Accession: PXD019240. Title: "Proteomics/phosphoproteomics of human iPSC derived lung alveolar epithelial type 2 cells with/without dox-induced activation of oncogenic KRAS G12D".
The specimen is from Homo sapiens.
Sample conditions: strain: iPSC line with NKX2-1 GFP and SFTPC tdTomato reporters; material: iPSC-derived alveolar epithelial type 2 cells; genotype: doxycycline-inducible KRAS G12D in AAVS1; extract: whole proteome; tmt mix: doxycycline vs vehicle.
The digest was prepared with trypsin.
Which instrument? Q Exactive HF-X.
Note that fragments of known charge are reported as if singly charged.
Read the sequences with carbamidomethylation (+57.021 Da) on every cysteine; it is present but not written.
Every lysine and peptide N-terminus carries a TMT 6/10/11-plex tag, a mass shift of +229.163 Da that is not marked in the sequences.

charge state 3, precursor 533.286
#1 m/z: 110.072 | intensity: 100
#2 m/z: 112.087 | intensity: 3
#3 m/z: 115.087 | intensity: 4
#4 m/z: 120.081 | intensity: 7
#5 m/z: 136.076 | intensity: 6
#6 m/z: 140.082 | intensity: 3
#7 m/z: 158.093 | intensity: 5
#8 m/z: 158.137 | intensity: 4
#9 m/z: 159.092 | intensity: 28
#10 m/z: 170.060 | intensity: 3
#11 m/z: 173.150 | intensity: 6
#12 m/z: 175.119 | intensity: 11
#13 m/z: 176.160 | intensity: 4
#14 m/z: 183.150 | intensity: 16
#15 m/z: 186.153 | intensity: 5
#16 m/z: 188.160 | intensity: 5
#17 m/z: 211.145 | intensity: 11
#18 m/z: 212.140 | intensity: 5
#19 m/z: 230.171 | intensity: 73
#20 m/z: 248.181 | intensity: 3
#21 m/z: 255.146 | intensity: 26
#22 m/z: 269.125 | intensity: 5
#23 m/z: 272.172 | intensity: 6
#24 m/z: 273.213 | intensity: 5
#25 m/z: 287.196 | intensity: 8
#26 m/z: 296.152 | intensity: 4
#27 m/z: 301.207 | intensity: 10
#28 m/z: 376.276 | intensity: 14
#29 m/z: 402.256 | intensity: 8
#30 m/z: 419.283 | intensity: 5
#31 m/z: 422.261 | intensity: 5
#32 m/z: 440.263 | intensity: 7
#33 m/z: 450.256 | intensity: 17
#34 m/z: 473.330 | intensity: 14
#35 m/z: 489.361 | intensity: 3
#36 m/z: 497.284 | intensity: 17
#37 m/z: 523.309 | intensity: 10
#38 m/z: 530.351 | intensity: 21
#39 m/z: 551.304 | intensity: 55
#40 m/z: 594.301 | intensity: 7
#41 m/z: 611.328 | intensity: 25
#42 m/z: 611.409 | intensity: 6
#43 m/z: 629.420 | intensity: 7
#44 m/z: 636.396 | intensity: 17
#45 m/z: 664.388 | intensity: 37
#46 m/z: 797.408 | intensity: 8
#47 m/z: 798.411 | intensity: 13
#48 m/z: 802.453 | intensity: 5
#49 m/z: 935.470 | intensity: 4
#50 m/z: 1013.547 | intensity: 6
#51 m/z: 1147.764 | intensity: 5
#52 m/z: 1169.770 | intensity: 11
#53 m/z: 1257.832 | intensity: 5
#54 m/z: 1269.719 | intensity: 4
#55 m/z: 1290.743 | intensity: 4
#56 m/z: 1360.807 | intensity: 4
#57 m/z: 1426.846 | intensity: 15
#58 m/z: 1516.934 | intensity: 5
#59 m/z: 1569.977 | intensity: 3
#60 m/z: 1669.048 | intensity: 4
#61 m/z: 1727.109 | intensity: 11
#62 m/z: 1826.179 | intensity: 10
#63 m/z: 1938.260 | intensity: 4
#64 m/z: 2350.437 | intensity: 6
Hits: {"GYTIHWNGPAPR": "99%"}
Formula: C71[13C]4H109N20[15N]O18
Intensity explained: 61%
Protein: Cell surface hyaluronidase CEMIP2 (CEMIP2, Q9UHN6)
Location: 1043-1054
Organism: Homo sapiens
Precursor neutral mass: 1596.836 Da
Assignments: 175.12 [y1] | 272.17 [y2] | 440.26 [y4] | 497.28 [y5] | 611.33 [y6] | 797.41 [y7] | 450.26 [b2] | 551.30 [b3] | 664.39 [b4] | 158.09 [y1-NH3] | 255.15 [y2-NH3] | 594.30 [y6-NH3] | 422.26 [a2] | 523.31 [a3] | 636.40 [a4] | 269.13 [internal-NGP] | 110.07 [H immonium] | 112.09 [R-NH3 immonium] | 136.08 [Y immonium] | 159.09 [W immonium] | 230.17 [cleaved tag]